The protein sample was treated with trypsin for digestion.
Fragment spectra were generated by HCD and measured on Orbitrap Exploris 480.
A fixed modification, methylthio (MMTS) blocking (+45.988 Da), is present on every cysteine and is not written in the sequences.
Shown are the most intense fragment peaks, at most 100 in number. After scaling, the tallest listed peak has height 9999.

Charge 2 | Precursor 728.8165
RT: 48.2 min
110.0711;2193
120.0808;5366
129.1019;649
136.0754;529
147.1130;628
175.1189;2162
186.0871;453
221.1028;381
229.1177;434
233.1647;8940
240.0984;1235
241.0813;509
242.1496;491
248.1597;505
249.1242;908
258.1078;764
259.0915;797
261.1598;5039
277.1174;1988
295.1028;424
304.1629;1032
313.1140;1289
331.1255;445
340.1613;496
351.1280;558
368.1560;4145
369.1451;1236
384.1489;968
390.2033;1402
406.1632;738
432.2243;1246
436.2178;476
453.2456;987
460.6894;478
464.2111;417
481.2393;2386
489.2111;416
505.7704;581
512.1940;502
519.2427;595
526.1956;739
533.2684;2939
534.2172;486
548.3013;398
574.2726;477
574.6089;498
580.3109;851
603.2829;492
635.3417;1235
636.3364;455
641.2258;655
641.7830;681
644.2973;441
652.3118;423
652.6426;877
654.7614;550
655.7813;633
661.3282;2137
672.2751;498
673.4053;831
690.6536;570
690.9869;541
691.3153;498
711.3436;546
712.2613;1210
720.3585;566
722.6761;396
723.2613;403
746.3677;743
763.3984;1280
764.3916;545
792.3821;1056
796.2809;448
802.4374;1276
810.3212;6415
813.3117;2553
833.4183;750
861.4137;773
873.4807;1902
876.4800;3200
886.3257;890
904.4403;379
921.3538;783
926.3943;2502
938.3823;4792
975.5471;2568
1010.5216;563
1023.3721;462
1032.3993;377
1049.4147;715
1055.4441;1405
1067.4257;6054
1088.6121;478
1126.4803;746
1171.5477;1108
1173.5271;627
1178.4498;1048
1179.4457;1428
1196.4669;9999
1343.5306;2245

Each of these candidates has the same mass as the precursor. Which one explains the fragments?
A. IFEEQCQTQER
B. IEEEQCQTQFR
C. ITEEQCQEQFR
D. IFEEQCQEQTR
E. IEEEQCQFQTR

IFEEQCQTQER, listed as A.

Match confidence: 99%
Fragment assignments: 1196.4669 y9+ | 233.1647 a2+ | 810.3212 y6+ | 1067.4257 y8+ | 120.0808 immonium F | 261.1598 b2+ | 938.3823 y7+ | 533.2684 y4+ | 1343.5306 y10+ | 175.1189 y1+ | 661.3282 y5+ | 277.1174 FE internal | 1179.4457 y9-NH3+ | 390.2033 b3+ | 432.2243 y3+ | 240.0984 EQ-H2O internal | 1178.4498 y9-H2O+ | 304.1629 y2+ | 249.1242 FE-CO internal | 259.0915 EE internal | 921.3538 y7-NH3+ | 258.1078 EQ internal | 406.1632 FEE internal | 1049.4147 y8-H2O+ | 519.2427 b4+ | 241.0813 EE-H2O internal | 672.2751 y10++ | 534.2172 y8++ | 460.6894 y7-H2O++ | 644.2973 y5-NH3+